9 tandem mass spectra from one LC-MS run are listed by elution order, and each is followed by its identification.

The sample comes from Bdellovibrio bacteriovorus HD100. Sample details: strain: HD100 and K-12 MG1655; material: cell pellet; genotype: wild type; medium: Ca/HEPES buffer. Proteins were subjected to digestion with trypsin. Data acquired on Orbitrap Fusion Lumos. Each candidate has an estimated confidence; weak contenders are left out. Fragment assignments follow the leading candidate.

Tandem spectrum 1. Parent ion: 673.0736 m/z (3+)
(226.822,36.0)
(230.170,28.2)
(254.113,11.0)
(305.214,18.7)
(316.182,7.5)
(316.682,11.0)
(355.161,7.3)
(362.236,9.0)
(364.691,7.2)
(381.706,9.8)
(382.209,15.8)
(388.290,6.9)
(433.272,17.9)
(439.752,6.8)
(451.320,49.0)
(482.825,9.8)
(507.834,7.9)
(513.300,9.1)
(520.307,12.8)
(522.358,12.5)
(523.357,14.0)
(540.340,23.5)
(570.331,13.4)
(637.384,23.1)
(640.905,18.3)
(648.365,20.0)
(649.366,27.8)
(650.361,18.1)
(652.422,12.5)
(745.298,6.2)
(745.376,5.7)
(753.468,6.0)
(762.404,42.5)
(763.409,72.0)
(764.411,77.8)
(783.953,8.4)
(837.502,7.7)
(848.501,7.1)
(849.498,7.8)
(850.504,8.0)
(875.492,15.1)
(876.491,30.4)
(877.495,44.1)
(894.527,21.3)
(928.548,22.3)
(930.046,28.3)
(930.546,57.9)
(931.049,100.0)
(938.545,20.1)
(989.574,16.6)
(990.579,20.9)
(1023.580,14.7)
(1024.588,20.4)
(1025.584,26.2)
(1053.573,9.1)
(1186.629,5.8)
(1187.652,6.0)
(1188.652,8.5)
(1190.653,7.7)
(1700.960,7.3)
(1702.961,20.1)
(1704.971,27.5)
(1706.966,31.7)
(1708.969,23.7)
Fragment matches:
451.320	y1 +K(tmtpro)
637.384	y3 +GE
837.502	y5 +SL
938.545	y6 +T
1053.573	y7 +D
362.236	b1 +(tmtpro)-G
482.825	b4++ +GLK(tmtpro)
540.340	b5++ +D
783.953	b10++
305.214	whole tag
Leading candidate: (tmtpro)-GGLK(tmtpro)DTSLGEK(tmtpro) - very likely
Protein: 3-hydroxy-3-methylglutaryl coenzyme A reductase (Bd1627, Q6MMK1)

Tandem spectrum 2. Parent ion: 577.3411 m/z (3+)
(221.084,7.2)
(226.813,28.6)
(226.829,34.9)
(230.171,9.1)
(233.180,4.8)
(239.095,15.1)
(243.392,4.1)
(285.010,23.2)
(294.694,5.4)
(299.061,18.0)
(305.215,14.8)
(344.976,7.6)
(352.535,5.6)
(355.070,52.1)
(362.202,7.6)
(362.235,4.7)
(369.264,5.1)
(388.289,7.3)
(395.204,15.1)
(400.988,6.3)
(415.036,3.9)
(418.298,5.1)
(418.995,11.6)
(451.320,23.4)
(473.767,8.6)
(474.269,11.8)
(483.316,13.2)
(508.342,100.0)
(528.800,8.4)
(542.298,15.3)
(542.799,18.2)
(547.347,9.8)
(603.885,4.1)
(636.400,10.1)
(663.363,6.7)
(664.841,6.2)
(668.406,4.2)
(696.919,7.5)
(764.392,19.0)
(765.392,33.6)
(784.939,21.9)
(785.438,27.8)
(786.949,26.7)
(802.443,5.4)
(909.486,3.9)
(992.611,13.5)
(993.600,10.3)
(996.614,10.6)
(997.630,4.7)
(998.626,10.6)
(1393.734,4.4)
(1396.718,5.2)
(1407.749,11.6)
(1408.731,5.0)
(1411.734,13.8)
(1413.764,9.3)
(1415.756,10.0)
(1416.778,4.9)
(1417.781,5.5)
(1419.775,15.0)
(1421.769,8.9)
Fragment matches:
395.204	y3 +GYR
765.392	y6 +QIE
369.264	b1++ +(tmtpro)-K(tmtpro)
483.316	b3++ +LD
547.347	b4++ +Q
603.885	b5++ +I
668.406	b6++ +E
696.919	b7++ +G
305.215	whole tag
Leading candidate: (tmtpro)-K(tmtpro)LDQIEGYR - very likely
Protein: PhoD-like phosphatase metallophosphatase domain-containing protein (Bd2384, Q6MKK4)

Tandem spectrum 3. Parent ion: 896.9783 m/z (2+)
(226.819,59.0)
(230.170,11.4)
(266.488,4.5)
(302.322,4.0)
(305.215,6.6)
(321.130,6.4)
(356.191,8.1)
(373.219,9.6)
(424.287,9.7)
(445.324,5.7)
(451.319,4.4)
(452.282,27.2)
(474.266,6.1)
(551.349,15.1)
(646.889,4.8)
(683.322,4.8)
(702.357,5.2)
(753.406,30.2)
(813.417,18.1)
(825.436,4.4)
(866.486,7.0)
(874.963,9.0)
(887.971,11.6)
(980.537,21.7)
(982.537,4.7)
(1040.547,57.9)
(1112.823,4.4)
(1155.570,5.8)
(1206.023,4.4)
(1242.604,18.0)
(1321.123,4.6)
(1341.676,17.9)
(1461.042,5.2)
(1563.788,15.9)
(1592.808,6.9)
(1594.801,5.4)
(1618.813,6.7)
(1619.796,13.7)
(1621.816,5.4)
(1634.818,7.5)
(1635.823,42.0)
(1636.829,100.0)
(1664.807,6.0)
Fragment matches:
373.219	y3 +PTR
474.266	y4 +T
813.417	y7 +PQN
1040.547	y9 +LN
1155.570	y10 +D
1242.604	y11 +S
1341.676	y12 +V
452.282	b1 +(tmtpro)-F
551.349	b2 +V
753.406	b4 +SD
866.486	b5 +L
980.537	b6 +N
356.191	y3-NH3
424.287	a1
887.971	precursor-H2O++
305.215	whole tag
Leading candidate: (tmtpro)-FVSDLNPQNTPTR - near certain
Protein: Uncharacterized protein (Bd3262, Q6MIA4)

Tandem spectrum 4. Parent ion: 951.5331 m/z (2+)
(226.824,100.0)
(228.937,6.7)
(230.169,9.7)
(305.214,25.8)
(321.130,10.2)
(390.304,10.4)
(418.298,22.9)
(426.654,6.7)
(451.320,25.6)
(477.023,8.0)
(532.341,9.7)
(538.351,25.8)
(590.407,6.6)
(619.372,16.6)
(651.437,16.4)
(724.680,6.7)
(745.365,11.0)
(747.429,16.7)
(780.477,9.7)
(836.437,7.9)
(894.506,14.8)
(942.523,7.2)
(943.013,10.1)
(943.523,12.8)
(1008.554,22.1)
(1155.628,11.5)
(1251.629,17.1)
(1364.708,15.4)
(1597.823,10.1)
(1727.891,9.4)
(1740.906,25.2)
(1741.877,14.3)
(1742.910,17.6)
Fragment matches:
451.320	y1 +K(tmtpro)
538.351	y2 +S
651.437	y3 +I
780.477	y4 +E
1155.628	y7 +FNN
418.298	b1 +(tmtpro)-L
532.341	b2 +N
619.372	b3 +S
747.429	b4 +Q
894.506	b5 +F
1251.629	b8 +NNE
1364.708	b9 +I
390.304	a1
942.523	precursor-H2O++
943.013	precursor-NH3++
305.214	whole tag
943.523	precursor-NH3++ isotope
Leading candidate: (tmtpro)-LNSQFNNEISK(tmtpro) - near certain
Protein: Hypthetical protein (Bd2100, Q6MLB4)

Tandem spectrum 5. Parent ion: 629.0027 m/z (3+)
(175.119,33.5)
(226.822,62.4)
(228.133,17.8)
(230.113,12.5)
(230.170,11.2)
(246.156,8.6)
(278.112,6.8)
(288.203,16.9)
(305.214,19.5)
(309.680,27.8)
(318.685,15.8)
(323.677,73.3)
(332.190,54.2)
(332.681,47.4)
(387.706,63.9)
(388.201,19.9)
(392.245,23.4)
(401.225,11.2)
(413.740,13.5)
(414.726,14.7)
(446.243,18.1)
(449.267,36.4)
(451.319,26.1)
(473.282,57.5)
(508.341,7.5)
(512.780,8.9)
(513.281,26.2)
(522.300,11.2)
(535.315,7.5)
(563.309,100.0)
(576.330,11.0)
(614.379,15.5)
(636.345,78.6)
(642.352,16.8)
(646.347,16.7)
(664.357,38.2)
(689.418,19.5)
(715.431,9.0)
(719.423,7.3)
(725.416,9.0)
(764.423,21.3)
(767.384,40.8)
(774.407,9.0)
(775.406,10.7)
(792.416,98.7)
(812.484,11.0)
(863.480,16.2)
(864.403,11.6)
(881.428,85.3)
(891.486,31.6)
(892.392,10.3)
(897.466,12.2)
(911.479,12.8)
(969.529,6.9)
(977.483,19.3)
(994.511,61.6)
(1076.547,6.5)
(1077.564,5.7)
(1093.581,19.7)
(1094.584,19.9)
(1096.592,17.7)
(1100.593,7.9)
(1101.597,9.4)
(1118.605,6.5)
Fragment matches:
175.119	y1 +R
246.156	y2 +A
473.282	y5 +GGL
636.345	y6 +Y
767.384	y7 +M
881.428	y8 +N
994.511	y9 +L
1093.581	y10 +V
392.245	b1 +(tmtpro)-S
449.267	b2 +G
563.309	b3 +N
664.357	b4 +T
792.416	b5 +Q
891.486	b6 +V
1118.605	b8 +LN
864.403	y8-NH3
977.483	y9-NH3
1076.547	y10-NH3
646.347	b4-H2O
774.407	b5-H2O
1100.593	b8-H2O
535.315	a3
764.423	a5
228.133	int(QV)
230.113	int(TQ)
278.112	int(YGG)
305.214	whole tag
1094.584	y10 isotope
1101.597	b8-H2O isotope
Leading candidate: (tmtpro)-SGNTQVLNMYGGLAR - near certain
Protein: Uncharacterized protein (Bd1874, Q6MLX9)

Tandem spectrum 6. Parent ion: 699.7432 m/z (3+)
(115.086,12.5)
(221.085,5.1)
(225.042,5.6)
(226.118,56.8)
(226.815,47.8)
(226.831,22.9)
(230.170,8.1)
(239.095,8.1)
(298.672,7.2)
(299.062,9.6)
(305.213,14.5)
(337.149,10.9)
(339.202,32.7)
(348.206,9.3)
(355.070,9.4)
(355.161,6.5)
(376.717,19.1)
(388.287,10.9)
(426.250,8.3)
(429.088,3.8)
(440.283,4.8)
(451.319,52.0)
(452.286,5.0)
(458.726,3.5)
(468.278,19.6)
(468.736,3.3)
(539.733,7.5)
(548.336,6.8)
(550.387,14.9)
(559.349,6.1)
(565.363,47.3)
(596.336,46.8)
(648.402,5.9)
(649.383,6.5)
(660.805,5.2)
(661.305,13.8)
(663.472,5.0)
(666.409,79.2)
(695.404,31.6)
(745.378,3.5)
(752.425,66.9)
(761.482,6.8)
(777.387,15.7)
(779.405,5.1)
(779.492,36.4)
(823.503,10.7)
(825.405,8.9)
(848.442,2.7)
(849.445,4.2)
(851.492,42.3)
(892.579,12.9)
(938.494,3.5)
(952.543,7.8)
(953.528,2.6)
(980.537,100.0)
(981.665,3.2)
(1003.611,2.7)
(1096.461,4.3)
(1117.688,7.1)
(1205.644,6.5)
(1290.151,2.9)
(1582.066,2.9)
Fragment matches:
451.319	y1 +K(tmtpro)
565.363	y2 +N
666.409	y3 +T
779.492	y4 +L
892.579	y5 +L
1117.688	y7 +PQ
559.349	y7++
468.278	b1 +(tmtpro)-Y
596.336	b2 +Q
695.404	b3 +V
752.425	b4 +G
851.492	b5 +V
980.537	b6 +E
1205.644	b8 +PQ
548.336	y2-NH3
648.402	y3-H2O
649.383	y3-NH3
761.482	y4-H2O
1003.611	y6-NH3
440.283	a1
823.503	a5
952.543	a6
226.118	int(PQ)
337.149	int(EPQ-H2O)
339.202	int(PQL)
355.161	int(EPQ)
452.286	int(PQLL)
305.213	whole tag
Leading candidate: (tmtpro)-YQVGVEPQLLTNK(tmtpro) - near certain
Protein: Transporter (Bd1738, Q6MM98)

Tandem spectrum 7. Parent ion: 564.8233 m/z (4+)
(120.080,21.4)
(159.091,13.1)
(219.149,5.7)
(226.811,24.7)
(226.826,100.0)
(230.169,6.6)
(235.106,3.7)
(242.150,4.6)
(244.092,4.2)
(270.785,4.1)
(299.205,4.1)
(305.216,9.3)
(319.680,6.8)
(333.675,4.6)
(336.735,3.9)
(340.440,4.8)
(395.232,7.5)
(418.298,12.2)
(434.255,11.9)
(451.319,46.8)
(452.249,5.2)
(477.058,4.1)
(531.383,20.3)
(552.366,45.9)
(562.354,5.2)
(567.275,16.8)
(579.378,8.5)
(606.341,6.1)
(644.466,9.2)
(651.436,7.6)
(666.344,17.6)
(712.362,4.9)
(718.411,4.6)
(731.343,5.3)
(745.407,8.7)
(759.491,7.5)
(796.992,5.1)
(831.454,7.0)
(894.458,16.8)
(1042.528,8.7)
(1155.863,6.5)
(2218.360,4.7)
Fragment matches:
451.319	y1 +K(tmtpro)
579.378	y2 +Q
418.298	b1 +(tmtpro)-I
531.383	b2 +L
644.466	b3 +I
759.491	b4 +D
562.354	y2-NH3
120.080	F immonium
305.216	whole tag
Leading candidate: (tmtpro)-ILIDQGTQDEFLQK(tmtpro) - near certain
Protein: S-formylglutathione hydrolase (esd, Q6MPF6)

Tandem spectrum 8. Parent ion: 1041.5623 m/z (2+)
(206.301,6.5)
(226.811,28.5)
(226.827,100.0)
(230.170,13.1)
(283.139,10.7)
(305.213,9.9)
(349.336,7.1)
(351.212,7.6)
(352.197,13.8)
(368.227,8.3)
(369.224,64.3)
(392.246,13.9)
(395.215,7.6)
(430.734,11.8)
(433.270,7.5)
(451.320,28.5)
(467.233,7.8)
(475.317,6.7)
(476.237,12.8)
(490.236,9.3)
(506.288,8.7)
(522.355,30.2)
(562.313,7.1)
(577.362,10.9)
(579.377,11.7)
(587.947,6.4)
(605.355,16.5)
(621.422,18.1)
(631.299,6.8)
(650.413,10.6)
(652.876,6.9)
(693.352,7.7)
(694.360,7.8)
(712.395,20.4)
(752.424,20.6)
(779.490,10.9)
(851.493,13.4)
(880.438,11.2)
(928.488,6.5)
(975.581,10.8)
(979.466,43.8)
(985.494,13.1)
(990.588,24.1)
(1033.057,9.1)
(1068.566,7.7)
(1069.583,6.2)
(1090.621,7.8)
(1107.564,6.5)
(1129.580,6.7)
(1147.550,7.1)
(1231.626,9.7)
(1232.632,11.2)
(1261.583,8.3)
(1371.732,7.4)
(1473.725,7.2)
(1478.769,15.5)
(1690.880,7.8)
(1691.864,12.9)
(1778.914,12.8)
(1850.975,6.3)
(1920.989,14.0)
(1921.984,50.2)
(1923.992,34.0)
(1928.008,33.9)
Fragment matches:
369.224	y3 +PPR
712.395	y6 +ITE
1068.566	y9 +NLE
1231.626	y10 +Y
1690.880	y15
392.246	b1 +(tmtpro)-S
506.288	b3 +GG
605.355	b4 +V
752.424	b5 +F
851.493	b6 +V
351.212	y3-H2O
352.197	y3-NH3
577.362	a4
1033.057	precursor-NH3++
305.213	whole tag
1232.632	y10 isotope
Leading candidate: (tmtpro)-SGGVFVYNLEITEPPR - near certain
Protein: Uncharacterized protein (Bd0498, Q6MQH0)

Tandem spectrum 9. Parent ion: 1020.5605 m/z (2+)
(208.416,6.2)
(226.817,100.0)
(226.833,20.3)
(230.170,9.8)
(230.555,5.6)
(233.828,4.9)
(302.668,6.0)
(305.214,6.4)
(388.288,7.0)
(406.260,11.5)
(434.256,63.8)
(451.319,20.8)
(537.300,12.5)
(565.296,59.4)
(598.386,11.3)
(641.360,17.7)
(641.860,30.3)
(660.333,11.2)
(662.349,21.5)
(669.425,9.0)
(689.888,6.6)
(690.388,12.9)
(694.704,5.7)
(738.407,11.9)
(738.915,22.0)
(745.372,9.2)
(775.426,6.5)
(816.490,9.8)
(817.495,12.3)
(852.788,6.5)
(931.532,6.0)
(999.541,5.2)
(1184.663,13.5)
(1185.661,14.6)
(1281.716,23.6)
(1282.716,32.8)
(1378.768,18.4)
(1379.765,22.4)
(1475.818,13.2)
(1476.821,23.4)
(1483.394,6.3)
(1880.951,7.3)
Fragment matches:
451.319	y1 +K(tmtpro)
598.386	y2 +F
669.425	y3 +A
816.490	y4 +F
1184.663	y8
1281.716	y9 +P
641.360	y9++
1378.768	y10 +P
689.888	y10++
1475.818	y11 +P
738.407	y11++
434.256	b1 +(tmtpro)-E
565.296	b2 +M
662.349	b3 +P
406.260	a1
537.300	a2
305.214	whole tag
1185.661	y8 isotope
1282.716	y9 isotope
1379.765	y10 isotope
1476.821	y11 isotope
Leading candidate: (tmtpro)-EMPPPPGVDFAFK(tmtpro) - near certain
Protein: NolG efflux transporter (B9G79_10045, A0A1Z3N8S7)